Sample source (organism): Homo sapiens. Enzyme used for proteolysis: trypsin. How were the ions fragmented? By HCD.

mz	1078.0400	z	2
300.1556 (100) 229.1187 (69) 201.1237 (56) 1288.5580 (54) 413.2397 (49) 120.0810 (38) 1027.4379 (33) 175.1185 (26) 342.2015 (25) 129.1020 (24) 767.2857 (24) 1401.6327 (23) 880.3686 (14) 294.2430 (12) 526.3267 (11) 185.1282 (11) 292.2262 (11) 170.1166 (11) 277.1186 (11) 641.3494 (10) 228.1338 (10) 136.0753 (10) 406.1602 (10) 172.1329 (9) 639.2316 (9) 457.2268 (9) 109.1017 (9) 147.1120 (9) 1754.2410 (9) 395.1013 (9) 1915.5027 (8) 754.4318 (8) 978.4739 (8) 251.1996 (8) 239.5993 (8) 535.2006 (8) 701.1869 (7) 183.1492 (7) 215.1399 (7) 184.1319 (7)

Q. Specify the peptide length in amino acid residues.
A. Number of residues: 18.

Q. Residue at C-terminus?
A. R (arginine).

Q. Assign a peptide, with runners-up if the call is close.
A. {"DIALLDLINFFIQC[+57.0215]SGC[+57.0215]R": "99%"}

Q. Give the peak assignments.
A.
| m/z | ion |
|---|---|
| 120.0810 | immonium F |
| 175.1185 | y1 |
| 185.1282 | int IA |
| 201.1237 | a2 |
| 228.1338 | int IN |
| 229.1187 | b2 |
| 300.1556 | b3 |
| 342.2015 | int LLD |
| 413.2397 | b4 |
| 526.3267 | b5 |
| 639.2316 | y5 |
| 641.3494 | b6 |
| 754.4318 | b7 |
| 767.2857 | y6 |
| 880.3686 | y7 |
| 1027.4379 | y8 |
| 1288.5580 | y10 |
| 1401.6327 | y11 |

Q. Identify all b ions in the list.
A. b2, b3, b4, b5, b6 and b7.